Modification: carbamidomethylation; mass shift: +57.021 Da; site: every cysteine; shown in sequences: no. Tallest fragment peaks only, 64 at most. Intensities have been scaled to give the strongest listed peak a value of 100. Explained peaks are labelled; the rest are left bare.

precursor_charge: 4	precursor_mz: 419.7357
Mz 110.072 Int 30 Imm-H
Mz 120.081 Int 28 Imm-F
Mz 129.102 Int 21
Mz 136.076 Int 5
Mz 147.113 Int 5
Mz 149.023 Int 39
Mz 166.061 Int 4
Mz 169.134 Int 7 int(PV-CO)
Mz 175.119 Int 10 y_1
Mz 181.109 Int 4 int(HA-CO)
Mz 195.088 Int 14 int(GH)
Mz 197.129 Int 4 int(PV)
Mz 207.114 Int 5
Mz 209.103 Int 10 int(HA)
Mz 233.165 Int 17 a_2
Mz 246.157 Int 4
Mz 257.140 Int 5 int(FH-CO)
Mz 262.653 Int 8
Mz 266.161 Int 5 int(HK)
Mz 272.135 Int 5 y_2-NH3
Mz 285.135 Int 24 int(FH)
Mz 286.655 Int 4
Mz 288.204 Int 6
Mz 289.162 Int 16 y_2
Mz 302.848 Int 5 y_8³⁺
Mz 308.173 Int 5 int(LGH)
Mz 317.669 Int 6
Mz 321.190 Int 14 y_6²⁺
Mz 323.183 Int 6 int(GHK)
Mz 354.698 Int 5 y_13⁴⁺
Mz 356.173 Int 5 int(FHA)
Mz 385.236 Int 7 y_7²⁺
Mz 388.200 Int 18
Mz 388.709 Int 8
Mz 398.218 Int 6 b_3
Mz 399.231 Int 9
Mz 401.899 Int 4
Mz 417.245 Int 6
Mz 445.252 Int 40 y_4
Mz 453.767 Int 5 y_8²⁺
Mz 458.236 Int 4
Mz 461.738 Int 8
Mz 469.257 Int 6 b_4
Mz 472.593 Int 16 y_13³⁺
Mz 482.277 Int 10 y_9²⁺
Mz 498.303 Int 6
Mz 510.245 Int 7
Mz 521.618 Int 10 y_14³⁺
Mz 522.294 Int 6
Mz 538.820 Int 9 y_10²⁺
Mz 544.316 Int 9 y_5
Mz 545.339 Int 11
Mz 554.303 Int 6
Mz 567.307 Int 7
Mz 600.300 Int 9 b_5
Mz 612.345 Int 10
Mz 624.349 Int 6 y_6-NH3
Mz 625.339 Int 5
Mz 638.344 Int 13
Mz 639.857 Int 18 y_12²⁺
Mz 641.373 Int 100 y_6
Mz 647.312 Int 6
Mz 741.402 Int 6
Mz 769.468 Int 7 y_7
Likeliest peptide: LFHAMLGHKPVGVNR
Confidence: 0.99
Modified residues: none | Calculated monoisotopic mass: 1674.9140 Da | Mass error: -0.2 ppm | Bond coverage: 13 of 14 | Organism: Homo sapiens | Order taken from the database: G12-V13

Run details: Organism of origin: Homo sapiens. Note that fragmentation was by HCD.